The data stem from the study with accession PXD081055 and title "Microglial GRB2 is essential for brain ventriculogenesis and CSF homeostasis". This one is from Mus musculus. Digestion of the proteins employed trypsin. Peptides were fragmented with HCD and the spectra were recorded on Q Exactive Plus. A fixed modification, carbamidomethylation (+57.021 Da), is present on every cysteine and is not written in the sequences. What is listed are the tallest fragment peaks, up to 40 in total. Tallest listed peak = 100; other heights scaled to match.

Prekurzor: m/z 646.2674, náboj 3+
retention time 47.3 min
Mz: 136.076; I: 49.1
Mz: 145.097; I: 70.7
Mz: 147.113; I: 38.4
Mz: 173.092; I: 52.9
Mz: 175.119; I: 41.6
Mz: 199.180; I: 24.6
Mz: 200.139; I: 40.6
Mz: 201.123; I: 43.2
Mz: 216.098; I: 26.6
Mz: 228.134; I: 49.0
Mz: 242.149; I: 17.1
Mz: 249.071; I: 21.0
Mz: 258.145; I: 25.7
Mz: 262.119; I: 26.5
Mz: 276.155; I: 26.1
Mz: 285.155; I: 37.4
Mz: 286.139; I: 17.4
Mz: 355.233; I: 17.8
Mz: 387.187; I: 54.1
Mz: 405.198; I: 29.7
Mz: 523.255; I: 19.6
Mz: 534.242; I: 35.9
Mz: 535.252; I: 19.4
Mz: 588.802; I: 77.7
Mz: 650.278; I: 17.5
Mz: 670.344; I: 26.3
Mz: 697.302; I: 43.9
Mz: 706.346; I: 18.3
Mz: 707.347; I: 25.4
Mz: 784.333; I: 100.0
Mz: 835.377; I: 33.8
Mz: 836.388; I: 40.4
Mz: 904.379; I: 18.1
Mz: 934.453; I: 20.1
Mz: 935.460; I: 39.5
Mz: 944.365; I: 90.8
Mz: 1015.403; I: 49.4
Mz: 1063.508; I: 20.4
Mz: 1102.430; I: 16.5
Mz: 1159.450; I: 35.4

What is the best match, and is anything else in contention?
TAFNTDQGSACSYEEEK
Confidence in the match: 99%

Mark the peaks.
136.076 immonium Y | 145.097 a2 | 147.113 y1 | 173.092 b2 | 216.098 int(NT) | 258.145 y2-H2O | 262.119 int(FN) | 276.155 y2 | 387.187 y3-H2O | 405.198 y3 | 534.242 y4 | 535.252 b5 | 650.278 b6 | 697.302 y5 | 784.333 y6 | 904.379 b9-H2O | 944.365 y7 | 1015.403 y8 | 1102.430 y9 | 1159.450 y10

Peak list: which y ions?
y1, y2, y3, y4, y5, y6, y7, y8, y9 and y10.

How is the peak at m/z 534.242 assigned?
m/z 534.242 = y4; the last 4 residues (EEEK), charge 1+.

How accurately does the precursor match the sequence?
Theoretical m/z 646.2670; mass error +0.6 ppm.

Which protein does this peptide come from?
Isoform 2 of Leukocyte surface antigen CD47 (Cd47, Q61735-2), residues 131 to 147 (other genes whose proteins hold it: 2).